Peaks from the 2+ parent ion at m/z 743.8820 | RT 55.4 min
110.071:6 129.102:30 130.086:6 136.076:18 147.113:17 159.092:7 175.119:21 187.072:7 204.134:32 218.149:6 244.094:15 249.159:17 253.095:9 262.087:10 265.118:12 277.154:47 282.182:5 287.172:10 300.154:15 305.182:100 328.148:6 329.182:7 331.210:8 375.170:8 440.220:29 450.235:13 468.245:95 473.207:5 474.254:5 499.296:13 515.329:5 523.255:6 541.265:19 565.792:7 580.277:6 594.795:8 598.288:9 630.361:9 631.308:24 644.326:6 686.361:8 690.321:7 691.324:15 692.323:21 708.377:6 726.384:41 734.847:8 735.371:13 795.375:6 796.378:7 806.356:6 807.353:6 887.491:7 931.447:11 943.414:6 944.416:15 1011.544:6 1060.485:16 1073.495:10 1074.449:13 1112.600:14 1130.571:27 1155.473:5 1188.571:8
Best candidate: M[Oxidation]NLTAQTPAPTTPK
Chance of being right: 0.90
Molecular formula: C63H107N17O22S | Mass error: -0.2 ppm | Intensity explained: 11% | Bonds covered: 4 of 13 | From protein: Cation-transporting ATPase (RL1869, Q1MI47) | Residues whose order the peaks leave open: M1-N2, A5-P13
Ions assigned:
mz,ion
129.102,y1-H2O
147.113,y1
1112.600,y11
735.371,precursor-NH3 2+
262.087,b2
375.170,b3
130.086,y1-NH3
1011.544,y10

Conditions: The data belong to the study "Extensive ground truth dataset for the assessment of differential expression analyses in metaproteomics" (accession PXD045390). Protein digestion was performed with trypsin. These are HCD spectra acquired on Orbitrap Exploris 480.